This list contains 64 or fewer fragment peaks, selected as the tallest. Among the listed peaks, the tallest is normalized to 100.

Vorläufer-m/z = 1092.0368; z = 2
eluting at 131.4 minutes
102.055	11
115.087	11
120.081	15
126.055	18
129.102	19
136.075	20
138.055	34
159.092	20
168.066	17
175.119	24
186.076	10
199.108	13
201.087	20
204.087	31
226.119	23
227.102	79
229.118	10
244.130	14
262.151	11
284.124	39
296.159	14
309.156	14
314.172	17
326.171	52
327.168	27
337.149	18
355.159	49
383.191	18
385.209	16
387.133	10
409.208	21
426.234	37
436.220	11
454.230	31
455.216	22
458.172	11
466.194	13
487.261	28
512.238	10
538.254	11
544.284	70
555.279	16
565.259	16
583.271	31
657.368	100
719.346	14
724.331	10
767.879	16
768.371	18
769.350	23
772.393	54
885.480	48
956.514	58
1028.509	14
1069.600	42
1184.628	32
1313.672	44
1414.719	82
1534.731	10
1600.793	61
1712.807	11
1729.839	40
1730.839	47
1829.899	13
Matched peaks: y6 = 657.368 | y13 = 1414.719 | int(PE) = 227.102 | y5 = 544.284 | y14 = 1600.793 | y9 = 956.514 | y7 = 772.393 | int(PEV) = 326.171 | b4 = 355.159 | y8 = 885.480 | y15 13C = 1730.839 | y12 = 1313.672 | y10 = 1069.600 | y15 = 1729.839 | int(GPE) = 284.124 | a5 = 426.234 | y11 = 1184.628 | b6 = 583.271 | b5 = 454.230 | y4 = 487.261 | a4 = 327.168 | y1 = 175.119 | b7 = 769.350 | b3 = 226.119 | int(PEVE) = 455.216 | Imm-W = 159.092 | b4-H2O = 337.149 | int(GPEV) = 383.191 | a6 = 555.279 | b6-H2O = 565.259 | int(PE-CO) = 199.108 | b5-H2O = 436.220 | y2 = 262.151 | Imm-E = 102.055 | y15-NH3 = 1712.807 | int(EV) = 229.118
Call: AGPEVEWTEDLALDLGPQSR - 99%
Mods: none | Precursor error: +2.2 ppm | Cleavages seen: 16 of 19 | From protein: Phospholipid transfer protein C2CD2L (C2cd2l, Q80X80) | Protein positions: 328-347 | Organism: Mus musculus | Observed mass: 2182.059 Da

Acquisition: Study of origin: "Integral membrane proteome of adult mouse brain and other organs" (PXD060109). Sample: Mus musculus. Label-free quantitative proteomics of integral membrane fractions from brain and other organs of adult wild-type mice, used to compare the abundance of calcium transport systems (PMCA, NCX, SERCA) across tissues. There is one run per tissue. Digestion: trypsin.